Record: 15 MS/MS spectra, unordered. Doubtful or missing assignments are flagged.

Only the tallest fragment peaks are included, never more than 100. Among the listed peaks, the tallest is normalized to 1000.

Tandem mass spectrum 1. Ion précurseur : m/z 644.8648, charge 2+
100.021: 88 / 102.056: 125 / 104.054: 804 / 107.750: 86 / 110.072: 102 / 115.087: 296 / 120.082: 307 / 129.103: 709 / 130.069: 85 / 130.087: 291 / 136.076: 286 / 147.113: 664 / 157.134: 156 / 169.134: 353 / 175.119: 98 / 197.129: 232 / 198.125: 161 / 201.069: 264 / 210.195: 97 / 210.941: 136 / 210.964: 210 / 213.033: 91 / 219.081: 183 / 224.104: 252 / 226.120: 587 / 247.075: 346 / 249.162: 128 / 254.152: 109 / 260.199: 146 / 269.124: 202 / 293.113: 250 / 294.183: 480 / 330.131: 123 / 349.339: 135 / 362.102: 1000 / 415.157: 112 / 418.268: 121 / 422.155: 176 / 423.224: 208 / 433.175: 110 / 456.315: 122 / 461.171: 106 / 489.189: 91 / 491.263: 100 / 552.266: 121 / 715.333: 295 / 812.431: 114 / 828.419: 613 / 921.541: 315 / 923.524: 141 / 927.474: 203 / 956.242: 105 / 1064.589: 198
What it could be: not identified

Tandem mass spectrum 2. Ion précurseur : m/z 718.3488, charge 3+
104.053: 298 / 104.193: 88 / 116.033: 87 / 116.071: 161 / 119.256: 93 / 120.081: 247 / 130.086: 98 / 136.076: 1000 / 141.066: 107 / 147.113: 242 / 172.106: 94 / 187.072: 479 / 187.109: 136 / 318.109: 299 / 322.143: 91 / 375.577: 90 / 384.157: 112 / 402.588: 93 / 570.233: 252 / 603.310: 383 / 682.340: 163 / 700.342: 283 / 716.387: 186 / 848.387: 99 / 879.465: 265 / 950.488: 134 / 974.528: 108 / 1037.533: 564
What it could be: no reliable match

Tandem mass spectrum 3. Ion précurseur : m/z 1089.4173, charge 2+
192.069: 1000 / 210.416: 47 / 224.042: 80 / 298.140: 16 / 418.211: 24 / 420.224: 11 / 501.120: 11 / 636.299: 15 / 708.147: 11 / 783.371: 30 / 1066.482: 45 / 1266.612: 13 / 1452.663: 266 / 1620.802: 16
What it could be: unidentified

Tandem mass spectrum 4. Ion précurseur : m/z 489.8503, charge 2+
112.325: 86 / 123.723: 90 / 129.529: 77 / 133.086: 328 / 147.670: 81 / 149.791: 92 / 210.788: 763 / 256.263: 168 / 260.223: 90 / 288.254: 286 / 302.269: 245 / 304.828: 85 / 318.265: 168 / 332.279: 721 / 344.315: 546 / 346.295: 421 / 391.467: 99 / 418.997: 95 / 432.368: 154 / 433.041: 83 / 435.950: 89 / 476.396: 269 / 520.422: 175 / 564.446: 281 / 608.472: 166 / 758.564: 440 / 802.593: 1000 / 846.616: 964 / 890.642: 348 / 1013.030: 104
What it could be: unassigned

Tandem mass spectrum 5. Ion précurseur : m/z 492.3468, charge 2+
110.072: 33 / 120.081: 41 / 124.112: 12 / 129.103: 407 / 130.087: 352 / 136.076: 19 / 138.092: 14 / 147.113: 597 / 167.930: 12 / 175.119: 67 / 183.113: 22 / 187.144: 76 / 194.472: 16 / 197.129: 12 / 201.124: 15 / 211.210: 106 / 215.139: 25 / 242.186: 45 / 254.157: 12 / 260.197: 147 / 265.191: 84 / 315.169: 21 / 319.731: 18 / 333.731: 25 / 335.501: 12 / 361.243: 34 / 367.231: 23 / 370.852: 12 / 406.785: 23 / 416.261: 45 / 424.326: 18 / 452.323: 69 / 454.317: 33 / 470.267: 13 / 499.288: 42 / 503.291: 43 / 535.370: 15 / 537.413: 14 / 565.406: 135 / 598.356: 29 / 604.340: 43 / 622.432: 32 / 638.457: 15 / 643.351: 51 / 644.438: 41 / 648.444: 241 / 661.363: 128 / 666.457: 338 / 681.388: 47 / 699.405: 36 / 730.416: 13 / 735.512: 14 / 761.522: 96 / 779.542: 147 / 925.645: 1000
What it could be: no peptide assigned

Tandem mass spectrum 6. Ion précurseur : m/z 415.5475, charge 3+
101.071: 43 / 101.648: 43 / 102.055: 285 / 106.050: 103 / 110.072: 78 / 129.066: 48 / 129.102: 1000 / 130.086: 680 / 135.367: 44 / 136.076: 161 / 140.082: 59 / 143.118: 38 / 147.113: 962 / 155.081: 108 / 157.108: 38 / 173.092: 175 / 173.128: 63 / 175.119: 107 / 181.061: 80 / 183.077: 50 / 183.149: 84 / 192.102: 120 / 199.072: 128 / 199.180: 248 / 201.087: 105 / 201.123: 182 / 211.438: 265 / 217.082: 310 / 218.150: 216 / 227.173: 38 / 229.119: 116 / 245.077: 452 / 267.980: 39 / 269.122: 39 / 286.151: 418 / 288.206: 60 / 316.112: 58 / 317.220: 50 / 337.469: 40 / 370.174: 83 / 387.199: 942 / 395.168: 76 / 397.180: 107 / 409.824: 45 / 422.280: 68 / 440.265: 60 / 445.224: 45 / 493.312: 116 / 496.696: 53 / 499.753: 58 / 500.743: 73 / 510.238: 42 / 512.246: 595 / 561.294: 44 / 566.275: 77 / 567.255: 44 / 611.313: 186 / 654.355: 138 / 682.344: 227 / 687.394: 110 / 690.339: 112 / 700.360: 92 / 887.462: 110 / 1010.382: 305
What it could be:
* IDEAEGHAFKK (90%)
Molecular formula: C55H85N15O18
Fragment matches:
- immonium E, 102.055
- immonium H, 110.072
- y1-H2O, 129.102
- y1-NH3, 130.086
- y1, 147.113
- a2, 201.123
- b2, 229.119
- internal DEA, 316.112
- internal AEGH, 395.168
- y3, 422.280
- y4, 493.312
- y9-H2O++, 499.753
- y10++, 566.275
- y6, 687.394

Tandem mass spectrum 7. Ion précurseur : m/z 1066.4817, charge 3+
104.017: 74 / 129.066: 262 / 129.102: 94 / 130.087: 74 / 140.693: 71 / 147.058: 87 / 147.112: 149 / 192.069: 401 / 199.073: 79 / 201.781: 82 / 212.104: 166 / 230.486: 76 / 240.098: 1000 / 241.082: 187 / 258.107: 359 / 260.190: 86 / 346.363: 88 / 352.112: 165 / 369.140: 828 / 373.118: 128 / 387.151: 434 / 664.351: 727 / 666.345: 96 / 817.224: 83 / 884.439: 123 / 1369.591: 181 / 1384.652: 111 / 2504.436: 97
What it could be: not identified

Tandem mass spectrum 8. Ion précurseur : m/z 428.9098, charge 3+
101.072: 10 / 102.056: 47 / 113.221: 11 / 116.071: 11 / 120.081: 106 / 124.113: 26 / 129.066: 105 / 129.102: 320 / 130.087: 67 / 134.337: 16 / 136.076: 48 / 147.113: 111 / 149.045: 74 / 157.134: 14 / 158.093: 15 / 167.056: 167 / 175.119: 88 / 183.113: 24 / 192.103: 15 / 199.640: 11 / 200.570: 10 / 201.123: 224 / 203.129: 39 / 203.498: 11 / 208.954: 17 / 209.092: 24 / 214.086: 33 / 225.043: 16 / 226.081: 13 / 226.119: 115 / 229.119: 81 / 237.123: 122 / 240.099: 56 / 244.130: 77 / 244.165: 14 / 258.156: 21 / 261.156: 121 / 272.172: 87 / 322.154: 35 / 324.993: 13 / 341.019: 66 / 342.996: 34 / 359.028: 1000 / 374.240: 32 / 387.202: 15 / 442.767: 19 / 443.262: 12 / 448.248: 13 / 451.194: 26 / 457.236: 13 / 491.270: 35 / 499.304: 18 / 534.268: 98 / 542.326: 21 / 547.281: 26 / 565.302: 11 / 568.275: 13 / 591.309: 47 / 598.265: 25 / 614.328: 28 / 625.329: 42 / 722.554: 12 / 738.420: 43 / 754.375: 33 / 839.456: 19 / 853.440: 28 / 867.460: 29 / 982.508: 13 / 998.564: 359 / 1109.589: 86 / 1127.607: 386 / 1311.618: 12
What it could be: no peptide assigned

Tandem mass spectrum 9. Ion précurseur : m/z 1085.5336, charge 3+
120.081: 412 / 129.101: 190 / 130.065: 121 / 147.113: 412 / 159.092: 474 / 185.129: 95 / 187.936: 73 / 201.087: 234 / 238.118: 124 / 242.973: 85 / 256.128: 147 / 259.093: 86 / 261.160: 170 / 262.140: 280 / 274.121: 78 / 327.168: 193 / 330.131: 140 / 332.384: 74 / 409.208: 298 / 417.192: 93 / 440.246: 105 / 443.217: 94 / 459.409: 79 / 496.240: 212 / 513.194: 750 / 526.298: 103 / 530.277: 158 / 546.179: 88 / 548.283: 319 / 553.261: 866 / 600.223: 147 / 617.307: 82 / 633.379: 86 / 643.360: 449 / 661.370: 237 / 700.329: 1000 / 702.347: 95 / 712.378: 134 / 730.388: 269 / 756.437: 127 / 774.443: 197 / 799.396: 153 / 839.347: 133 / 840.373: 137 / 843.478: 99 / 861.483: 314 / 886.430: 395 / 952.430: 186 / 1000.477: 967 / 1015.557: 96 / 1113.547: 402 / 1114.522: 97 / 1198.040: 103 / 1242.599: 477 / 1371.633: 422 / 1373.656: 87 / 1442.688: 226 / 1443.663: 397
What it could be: unassigned

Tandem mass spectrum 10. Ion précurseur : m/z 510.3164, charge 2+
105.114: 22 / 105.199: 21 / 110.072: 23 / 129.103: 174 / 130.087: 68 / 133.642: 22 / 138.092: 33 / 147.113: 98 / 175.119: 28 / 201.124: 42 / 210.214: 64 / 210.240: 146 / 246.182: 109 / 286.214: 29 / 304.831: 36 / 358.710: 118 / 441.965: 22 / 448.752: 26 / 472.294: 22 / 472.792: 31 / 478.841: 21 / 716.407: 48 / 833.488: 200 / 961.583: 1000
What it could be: not identified

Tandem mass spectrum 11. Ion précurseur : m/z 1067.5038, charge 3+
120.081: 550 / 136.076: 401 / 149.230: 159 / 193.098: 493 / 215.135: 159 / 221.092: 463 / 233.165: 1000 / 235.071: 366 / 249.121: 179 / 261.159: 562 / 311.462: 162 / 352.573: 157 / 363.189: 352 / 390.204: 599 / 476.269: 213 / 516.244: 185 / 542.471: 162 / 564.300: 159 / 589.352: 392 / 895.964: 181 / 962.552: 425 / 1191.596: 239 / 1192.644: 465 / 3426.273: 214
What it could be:
* AQDKLDELMDGDTVGFTEGM[Oxidation]QGGVTLLDTK (35%)
* AQDKLDELM[Oxidation]DGDTVGFTEGMQGGVTLLDTK (25%)
Same sequence; the site is what is uncertain.
Fragment matches (best match):
- immonium F, 120.081
- y3, 363.189
- y4, 476.269
- y5, 589.352

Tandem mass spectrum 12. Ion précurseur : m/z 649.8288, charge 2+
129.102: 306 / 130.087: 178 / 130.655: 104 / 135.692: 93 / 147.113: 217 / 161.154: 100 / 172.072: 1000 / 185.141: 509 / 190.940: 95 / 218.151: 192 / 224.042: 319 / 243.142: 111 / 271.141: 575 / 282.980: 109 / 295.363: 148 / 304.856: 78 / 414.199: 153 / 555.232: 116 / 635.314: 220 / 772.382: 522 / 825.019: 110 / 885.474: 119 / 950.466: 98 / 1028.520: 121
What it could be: not identified

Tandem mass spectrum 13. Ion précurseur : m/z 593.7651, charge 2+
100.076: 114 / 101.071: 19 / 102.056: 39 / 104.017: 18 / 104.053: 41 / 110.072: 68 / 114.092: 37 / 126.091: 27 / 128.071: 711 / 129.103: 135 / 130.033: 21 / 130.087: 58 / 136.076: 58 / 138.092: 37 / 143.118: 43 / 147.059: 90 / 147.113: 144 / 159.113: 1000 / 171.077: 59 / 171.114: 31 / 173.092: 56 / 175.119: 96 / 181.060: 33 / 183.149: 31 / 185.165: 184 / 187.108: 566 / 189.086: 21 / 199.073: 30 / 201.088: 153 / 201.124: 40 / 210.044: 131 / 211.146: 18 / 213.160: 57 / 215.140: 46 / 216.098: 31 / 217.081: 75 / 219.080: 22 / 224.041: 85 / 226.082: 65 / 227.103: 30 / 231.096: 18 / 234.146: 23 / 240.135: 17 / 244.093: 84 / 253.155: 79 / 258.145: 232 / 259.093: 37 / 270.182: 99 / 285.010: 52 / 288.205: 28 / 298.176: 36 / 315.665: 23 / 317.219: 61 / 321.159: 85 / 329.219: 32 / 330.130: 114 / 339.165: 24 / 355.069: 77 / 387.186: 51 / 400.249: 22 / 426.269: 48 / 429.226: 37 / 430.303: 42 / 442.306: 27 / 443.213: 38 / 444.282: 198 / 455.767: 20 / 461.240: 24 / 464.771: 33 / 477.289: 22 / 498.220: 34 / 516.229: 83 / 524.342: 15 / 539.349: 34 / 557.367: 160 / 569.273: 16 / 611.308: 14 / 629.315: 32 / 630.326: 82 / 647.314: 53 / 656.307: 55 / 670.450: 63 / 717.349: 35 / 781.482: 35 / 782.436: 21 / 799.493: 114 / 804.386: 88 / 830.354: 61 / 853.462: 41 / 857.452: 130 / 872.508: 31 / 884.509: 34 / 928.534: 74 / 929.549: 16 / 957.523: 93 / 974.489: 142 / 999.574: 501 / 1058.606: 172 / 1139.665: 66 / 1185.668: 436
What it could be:
* ENLC[+71.0371]STFC[+71.0371]K (90%)
Fragment matches:
- a1, 102.056
- y1-H2O, 129.103
- y1-NH3, 130.087
- y1, 147.113
- a2, 216.098
- b2-H2O, 226.082
- b2, 244.093
- y2, 321.159
- b3-H2O, 339.165
- y4, 569.273
- y5, 656.307
- y6, 830.354

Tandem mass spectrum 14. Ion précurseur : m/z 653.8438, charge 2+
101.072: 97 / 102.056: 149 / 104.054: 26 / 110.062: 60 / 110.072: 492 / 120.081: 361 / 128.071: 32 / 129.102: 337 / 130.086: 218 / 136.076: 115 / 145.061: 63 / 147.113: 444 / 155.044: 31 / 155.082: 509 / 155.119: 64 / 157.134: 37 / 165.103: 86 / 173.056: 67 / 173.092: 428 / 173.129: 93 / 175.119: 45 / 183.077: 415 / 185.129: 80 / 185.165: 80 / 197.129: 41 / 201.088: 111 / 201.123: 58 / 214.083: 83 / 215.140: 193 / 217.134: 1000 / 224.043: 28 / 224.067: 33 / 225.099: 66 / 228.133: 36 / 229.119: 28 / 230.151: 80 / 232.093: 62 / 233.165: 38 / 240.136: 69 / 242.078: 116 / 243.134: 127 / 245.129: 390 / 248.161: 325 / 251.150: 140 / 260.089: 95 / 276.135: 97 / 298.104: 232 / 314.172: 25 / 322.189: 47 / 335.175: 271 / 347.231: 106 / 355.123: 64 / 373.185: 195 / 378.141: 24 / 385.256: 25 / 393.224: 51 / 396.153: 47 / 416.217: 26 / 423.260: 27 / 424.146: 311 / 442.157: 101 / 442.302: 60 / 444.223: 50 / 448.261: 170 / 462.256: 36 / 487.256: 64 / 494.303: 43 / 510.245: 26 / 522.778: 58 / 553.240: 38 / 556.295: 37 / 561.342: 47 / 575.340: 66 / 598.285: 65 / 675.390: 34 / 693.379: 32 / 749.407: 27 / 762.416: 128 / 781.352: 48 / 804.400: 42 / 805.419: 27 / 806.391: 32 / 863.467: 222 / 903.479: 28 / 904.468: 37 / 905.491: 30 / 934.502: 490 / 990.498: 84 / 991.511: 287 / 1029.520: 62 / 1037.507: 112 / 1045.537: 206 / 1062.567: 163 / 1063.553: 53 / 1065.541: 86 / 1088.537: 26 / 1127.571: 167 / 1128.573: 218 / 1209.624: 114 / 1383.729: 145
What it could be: unidentified

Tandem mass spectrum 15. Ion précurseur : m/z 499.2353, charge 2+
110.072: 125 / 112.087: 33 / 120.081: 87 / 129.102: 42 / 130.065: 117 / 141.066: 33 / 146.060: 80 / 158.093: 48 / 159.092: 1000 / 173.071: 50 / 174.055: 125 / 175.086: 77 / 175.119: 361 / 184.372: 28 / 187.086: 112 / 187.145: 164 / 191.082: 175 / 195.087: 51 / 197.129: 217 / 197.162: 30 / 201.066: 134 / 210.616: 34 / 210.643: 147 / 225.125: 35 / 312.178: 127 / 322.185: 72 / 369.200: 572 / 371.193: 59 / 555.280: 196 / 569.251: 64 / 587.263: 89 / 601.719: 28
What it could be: none found

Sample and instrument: The sample was taken from Bacillus subtilis subsp. subtilis str. 168. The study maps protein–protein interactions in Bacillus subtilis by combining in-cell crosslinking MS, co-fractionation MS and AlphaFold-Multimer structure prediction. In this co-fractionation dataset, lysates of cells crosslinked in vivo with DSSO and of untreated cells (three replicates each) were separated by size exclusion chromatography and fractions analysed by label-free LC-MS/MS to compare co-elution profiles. The proteins had been digested by trypsin. Spectra from Q Exactive.